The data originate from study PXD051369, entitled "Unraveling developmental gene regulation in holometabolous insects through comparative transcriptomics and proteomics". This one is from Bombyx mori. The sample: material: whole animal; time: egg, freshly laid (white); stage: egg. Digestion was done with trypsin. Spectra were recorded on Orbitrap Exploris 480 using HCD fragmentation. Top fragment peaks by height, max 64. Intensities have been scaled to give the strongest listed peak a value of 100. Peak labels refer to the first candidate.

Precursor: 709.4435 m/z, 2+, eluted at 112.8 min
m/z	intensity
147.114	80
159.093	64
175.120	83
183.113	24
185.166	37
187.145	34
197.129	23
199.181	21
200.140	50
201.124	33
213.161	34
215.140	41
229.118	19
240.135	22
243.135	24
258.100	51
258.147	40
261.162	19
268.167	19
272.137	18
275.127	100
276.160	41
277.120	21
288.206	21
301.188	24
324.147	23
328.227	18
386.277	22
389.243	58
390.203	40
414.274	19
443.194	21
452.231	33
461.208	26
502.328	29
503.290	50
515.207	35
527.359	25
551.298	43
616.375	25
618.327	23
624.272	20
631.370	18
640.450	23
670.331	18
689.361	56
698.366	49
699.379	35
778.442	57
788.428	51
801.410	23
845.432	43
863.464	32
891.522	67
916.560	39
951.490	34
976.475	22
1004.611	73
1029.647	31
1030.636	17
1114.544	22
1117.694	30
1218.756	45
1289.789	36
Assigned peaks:
147.114 → y1
183.113 → b2-NH3
200.140 → b2
258.147 → y2-H2O
276.160 → y2
301.188 → b3
328.227 → internal TIL
386.277 → a4
389.243 → y3
390.203 → internal IFE
414.274 → b4
502.328 → y4
503.290 → internal LIFE
527.359 → b5
631.370 → y5
640.450 → b6
778.442 → y6
891.522 → y7
916.560 → b8
1004.611 → y8
1029.647 → b9
1117.694 → y9
1218.756 → y10
1289.789 → y11
Sequence: KATILIFEILEK
Confidence: 99%
Molecular formula: C68H116N14O18
Precursor mass error: +9.3 ppm
Matched intensity: 41%
Bond coverage: 11 of 11
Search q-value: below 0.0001
Measured neutral mass: 1416.872 Da
Order taken from the database: none